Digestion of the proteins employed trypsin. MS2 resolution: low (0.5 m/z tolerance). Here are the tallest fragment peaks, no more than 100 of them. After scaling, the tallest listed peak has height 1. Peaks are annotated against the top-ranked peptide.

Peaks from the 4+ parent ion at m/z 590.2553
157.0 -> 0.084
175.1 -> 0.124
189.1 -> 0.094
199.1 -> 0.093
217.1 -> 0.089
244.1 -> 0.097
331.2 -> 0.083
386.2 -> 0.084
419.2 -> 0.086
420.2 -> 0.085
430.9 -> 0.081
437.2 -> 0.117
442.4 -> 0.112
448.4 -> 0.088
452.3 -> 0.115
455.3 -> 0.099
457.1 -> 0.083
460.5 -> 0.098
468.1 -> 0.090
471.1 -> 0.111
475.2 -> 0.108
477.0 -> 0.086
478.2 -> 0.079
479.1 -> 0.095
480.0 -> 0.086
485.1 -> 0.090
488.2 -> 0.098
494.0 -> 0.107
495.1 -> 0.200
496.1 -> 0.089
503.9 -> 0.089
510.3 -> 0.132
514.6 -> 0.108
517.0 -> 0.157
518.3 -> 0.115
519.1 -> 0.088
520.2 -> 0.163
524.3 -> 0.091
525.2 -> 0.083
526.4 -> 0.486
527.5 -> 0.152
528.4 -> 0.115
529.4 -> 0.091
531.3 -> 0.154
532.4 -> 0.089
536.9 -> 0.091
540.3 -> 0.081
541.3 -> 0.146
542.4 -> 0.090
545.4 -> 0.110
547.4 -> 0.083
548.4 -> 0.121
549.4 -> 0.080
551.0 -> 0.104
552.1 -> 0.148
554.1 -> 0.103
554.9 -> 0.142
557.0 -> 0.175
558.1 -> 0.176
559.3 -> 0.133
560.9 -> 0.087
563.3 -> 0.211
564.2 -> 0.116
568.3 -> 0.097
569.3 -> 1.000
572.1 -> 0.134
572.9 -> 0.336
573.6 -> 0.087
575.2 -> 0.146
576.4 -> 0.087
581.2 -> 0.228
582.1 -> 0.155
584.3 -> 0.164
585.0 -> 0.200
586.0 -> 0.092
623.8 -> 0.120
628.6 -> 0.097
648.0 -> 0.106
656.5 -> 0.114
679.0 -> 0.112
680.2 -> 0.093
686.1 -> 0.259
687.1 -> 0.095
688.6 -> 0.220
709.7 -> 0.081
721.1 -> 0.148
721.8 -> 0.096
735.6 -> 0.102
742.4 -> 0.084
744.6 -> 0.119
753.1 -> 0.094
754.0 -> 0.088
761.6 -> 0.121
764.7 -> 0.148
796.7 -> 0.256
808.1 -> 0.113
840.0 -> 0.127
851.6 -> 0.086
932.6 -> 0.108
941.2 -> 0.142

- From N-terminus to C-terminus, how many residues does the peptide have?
  21 residues in total.

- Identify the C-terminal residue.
  That is lysine (K).

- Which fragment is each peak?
  y10²⁺ at 623.8, y11²⁺ +E at 688.6, y12²⁺ +E at 753.1, y13²⁺ +S at 796.7, y14²⁺ +S at 840.0, y16²⁺ +DS at 941.2, b2 +SS at 175.1

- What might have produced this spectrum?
  1) SSSSEDSSSEEEEGQRQPM(+15.99)KK (almost certain, 99%)

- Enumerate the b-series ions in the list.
  b2.

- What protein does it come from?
  Nucleolar and coiled-body phosphoprotein 1 (Nolc1, E9Q5C9), residues 273 to 293.

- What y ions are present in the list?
  y10, y11, y12, y13, y14 and y16.

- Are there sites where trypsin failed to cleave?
  2 skipped, after R16 and K20.